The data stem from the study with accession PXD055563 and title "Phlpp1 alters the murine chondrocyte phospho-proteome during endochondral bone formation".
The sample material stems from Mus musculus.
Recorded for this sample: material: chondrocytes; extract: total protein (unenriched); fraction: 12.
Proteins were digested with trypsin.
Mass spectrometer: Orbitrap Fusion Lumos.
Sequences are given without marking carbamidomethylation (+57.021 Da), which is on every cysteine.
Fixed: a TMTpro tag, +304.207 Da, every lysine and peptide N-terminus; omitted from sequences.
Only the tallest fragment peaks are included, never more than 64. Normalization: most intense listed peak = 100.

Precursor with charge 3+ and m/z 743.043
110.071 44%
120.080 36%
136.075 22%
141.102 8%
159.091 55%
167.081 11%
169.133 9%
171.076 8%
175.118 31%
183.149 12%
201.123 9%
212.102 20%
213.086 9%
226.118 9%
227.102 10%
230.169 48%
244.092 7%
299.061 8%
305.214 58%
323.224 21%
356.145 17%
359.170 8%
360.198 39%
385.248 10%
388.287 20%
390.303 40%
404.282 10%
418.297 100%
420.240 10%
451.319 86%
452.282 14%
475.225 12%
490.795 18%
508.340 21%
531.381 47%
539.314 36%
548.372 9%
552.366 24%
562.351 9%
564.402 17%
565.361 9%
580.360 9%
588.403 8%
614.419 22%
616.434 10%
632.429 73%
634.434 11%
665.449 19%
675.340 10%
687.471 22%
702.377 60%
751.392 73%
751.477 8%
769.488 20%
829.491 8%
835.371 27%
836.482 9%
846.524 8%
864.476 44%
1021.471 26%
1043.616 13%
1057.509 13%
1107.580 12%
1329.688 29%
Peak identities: 175.12 -> y1 +R, 360.20 -> y3 +GQ, 475.23 -> y4 +D, 675.34 -> y6 +TV, 835.37 -> y7 +C, 1021.47 -> y9 +SV, 452.28 -> b1 +F, 539.31 -> b2 +S, 751.39 -> b4 +PD, 864.48 -> b5 +L, 1107.58 -> b7 +WG, 836.48 -> a5, 120.08 -> immonium F, 159.09 -> immonium W, 305.21 -> intact tag
Best candidate: FSPDLWGVSVCTVDGQR, 99%
Molecular formula: C92[13C]7H152N24[15N]2O30S | Explained intensity: 32% | Bond coverage: 11 of 16 | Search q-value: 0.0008 | Protein's organism: Mus musculus | Neutral mass: 2226.107 Da | Order not shown by the fragments: P3-D4, W6-G7, S9-V10, T12-V13, G15-Q16